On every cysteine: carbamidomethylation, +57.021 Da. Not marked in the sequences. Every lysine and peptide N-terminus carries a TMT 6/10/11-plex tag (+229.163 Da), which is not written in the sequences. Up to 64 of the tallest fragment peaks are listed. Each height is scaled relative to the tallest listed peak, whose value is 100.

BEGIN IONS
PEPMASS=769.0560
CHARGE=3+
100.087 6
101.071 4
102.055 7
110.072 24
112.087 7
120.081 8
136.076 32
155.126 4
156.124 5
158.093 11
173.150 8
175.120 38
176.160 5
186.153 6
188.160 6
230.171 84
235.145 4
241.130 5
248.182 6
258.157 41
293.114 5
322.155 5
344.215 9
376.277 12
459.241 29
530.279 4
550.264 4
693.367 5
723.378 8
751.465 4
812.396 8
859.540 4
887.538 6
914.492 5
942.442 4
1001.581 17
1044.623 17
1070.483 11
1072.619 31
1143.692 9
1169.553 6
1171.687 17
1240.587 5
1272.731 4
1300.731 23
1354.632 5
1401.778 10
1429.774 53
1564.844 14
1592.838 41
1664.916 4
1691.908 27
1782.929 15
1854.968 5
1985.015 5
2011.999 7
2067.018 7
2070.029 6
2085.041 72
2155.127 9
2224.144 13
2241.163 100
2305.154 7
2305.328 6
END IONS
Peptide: NDAKNAVEEYVYEM[Oxidation]R
P(correct): 99%
Modifications: oxidation on M14 | Calculated mass: 2304.1462 Da | Bond coverage: 14 of 14 | Source protein: Heat shock 70 kDa protein 4 (HSPA4, P34932) | Residues: 615-629 | Taxon: Homo sapiens
Interpreted peaks: y1 (175.120), y2 (322.155), b1 (344.215), b2 (459.241), b3 (530.279), b4 (887.538), b5 (1001.581), b6 (1072.619), b7 (1171.687), b8 (1300.731), b9 (1429.774), b10 (1592.838), b11 (1691.908), b12 (1854.968), y1-NH3 (158.093), y2-CH4SO (258.157), y4-CH4SO (550.264), y6-CH4SO (812.396), y8-CH4SO (1070.483), y9-CH4SO (1169.553), y10-CH4SO (1240.587), y11-CH4SO (1354.632), y13-CH4SO (1782.929), a4 (859.540), a6 (1044.623), a7 (1143.692), a8 (1272.731), a9 (1401.778), a10 (1564.844), prec (2305.154), Imm-E (102.055), Imm-R-NH3 (112.087), Imm-Y (136.076), tag ion (230.171)

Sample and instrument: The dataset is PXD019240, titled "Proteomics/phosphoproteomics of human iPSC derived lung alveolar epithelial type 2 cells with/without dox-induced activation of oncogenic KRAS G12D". Biological source: Homo sapiens. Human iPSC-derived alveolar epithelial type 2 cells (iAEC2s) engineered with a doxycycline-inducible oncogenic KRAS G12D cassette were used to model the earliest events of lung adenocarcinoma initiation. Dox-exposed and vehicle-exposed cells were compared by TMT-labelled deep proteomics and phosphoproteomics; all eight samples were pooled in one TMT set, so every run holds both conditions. Recorded for this sample: strain: iPSC line with NKX2-1 GFP and SFTPC tdTomato reporters; material: iPSC-derived alveolar epithelial type 2 cells; genotype: doxycycline-inducible KRAS G12D in AAVS1; extract: whole proteome; tmt mix: doxycycline vs vehicle. The protease here was trypsin. The data come from Q Exactive HF-X. The peak lists were processed by MaxQuant, which moves fragments of known charge to their 1+ m/z.